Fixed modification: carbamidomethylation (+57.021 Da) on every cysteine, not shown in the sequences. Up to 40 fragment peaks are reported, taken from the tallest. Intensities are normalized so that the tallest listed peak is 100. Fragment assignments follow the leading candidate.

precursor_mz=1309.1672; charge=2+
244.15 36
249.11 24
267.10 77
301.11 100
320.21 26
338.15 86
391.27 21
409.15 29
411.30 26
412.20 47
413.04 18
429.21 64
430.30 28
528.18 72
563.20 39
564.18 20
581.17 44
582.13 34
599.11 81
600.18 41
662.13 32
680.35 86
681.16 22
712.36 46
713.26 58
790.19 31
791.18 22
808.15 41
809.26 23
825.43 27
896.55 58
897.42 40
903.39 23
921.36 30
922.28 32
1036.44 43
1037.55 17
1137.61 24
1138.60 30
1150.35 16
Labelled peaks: 244.15 (y2) | 301.11 (y3) | 429.21 (y4) | 528.18 (y5) | 712.36 (y7) | 825.43 (y8) | 896.55 (y9) | 1137.61 (y11) | 267.10 (b2) | 338.15 (b3) | 409.15 (b4) | 581.17 (b6) | 680.35 (b7) | 921.36 (b9) | 1036.44 (b10) | 1150.35 (b11) | 411.30 (y4-H2O) | 249.11 (b2-H2O) | 320.21 (b3-H2O) | 391.27 (b4-H2O) | 563.20 (b6-H2O) | 903.39 (b9-H2O) | 681.16 (b7 isotope) | 897.42 (y9 isotope) | 1037.55 (b10 isotope)
First choice: EHAAGDVQIDNQSDQIALLAVQGPK
Conf.: 99%
Other candidates: none found
Mods: none; Molecular formula: C111H181N33O40; Theoretical neutral mass: 2616.3144 Da; Share of listed intensity explained: 67%; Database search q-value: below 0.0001

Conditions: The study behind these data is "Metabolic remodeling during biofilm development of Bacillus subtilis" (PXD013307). The sample is from Bacillus subtilis subsp. subtilis NCIB 3610 = ATCC 6051 = DSM 10. Enzymatic digestion was performed using trypsin. Precursor fragmentation: HCD. Fragment masses are of low resolution, good to about 0.5 m/z.